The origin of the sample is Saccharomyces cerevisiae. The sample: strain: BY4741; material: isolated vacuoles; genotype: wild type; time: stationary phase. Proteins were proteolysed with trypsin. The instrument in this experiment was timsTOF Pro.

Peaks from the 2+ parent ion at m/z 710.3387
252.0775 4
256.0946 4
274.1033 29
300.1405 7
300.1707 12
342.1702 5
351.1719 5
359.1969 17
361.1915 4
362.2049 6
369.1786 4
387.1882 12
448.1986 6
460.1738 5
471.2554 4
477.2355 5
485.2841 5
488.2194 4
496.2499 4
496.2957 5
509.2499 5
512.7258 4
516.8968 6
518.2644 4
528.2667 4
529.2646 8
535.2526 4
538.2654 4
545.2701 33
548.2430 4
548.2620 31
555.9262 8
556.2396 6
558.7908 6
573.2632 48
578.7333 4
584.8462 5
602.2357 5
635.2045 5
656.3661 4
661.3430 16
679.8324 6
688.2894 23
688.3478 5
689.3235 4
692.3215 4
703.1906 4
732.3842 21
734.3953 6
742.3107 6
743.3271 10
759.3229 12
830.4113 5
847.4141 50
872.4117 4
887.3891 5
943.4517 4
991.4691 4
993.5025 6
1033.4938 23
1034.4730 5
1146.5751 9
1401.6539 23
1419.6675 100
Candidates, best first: {"TGDLWDALADASGK": "99%"}
Elemental formula: C61H94N16O23
Monoisotopic mass: 1418.6678 Da
Precursor error: -3.5 ppm
Bond coverage: 8 of 13
Protein match: Alanine/arginine aminopeptidase (AAP1, P37898)
Taxon: Saccharomyces cerevisiae
Order taken from the database: T1-D3, A11-K14
Ions assigned:
256.09	b3-H2O
274.10	b3
300.17	int(LW)
362.20	y4
369.18	b4-H2O
387.19	b4
477.24	y5
545.27	a5
548.26	y6
573.26	b5
661.34	y7
688.29	b6
732.38	y8
759.32	b7
847.41	y9
872.41	b8
943.45	b9
1033.49	y10
1146.58	y11
1419.67	parent